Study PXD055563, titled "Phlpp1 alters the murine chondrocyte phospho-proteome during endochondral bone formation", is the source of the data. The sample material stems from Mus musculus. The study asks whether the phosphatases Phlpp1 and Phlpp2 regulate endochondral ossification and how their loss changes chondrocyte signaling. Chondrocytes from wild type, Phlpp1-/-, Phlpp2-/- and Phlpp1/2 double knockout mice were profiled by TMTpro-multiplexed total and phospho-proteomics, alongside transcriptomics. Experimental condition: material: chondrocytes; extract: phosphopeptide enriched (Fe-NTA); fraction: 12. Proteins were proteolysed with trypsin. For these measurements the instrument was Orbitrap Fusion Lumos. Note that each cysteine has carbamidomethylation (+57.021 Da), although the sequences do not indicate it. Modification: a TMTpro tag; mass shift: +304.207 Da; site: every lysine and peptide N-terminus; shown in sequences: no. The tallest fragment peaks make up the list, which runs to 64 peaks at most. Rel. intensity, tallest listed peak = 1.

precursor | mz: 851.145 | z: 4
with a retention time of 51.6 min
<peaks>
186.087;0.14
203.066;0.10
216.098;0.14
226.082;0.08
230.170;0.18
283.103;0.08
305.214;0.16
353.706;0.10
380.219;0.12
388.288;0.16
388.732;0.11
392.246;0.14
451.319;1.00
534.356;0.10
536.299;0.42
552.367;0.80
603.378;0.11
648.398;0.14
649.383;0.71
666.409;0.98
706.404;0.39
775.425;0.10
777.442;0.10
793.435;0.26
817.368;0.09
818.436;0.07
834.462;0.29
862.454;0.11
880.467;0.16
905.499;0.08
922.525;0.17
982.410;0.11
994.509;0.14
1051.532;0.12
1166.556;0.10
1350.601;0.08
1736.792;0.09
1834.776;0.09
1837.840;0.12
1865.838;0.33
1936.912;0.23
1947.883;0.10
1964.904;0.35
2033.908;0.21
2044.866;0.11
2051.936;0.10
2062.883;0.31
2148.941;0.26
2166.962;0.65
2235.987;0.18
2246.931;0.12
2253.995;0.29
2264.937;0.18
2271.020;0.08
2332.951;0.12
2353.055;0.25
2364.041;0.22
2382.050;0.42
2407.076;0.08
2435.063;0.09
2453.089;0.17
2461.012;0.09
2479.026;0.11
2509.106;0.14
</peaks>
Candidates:
1. SGSLGSSNGDS[Phospho]DTEREVSDSQAGQNTK, likely
2. SGSLGSSNGDSDT[Phospho]EREVSDSQAGQNTK, long shot
The peaks do not settle the modification site.
Protein: HIRA-interacting protein 3 (Hirip3, Q8BLH7)
Residues: 379-405
Taxon: Mus musculus
Peak labels, taking the likeliest candidate: y1 +K (451.32), y2 +T (552.37), y3 +N (666.41), y6 +AGQ (922.53), y13++ (862.45), y17 (2235.99), b1 +S (392.25), b3 +GS (536.30), b4 +L (649.38), b5 +G (706.40), b6 +S (793.44), b7 +S (880.47), b8 +N (994.51), b9 +G (1051.53), b10 +D (1166.56), b15 (1834.78), b16++ +E (982.41), b17 +V (2062.88), b19 +SD (2264.94), y2-H2O (534.36), y3-H2O (648.40), y4-NH3 (777.44), y4-H2O++ (388.73), y5-NH3 (834.46), y6-NH3 (905.50), b6-H2O (775.43), b12-H3PO4 (1350.60), b15-H3PO4 (1736.79), b16-H3PO4 (1865.84), b17-H3PO4 (1964.90), b17-H2O (2044.87), b18-H3PO4 (2051.94), b19-H3PO4 (2166.96), b19-H2O (2246.93), b20-H3PO4 (2254.00), b21-H3PO4 (2382.05), b22-H3PO4 (2453.09), int(GQ) (186.09), int(SD) (203.07), int(SQ) (216.10), intact tag (305.21)